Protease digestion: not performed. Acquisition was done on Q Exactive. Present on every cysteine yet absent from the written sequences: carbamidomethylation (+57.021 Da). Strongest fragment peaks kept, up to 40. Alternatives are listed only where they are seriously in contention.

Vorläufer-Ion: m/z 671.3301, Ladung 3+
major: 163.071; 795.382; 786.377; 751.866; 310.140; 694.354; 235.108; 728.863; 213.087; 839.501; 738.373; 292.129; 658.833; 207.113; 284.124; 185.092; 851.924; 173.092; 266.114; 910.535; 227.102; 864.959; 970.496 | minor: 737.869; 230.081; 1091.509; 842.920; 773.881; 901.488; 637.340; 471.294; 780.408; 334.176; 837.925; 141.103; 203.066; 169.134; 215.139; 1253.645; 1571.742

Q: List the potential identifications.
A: DPAKGRIYQGTEADSIFSG
Assignment confidence: high, 99%

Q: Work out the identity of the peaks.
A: 163.07 -> y2, 185.09 -> a2, 203.07 -> internal-DS, 207.11 -> internal-FS-CO, 213.09 -> b2, 235.11 -> internal-FS, 266.11 -> b3-H2O, 284.12 -> b3, 292.13 -> y3-H2O, 310.14 -> y3, 658.83 -> b12^2+, 694.35 -> b13^2+, 751.87 -> b14^2+, 786.38 -> b15-H2O^2+, 795.38 -> b15^2+, 842.92 -> b16-H2O^2+, 851.92 -> b16^2+, 901.49 -> b8, 1571.74 -> b15-H2O

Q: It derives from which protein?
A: Complement C1q subcomponent subunit A (C1qa, P98086, Mus musculus), residues 220 to 238.

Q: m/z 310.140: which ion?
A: m/z 310.140 is labelled y3, which refers to the last 3 residues (FSG), charge 1+.

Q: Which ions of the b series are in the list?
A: b2, b3, b8, b12, b13, b14, b15 and b16.

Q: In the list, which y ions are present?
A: y2 and y3.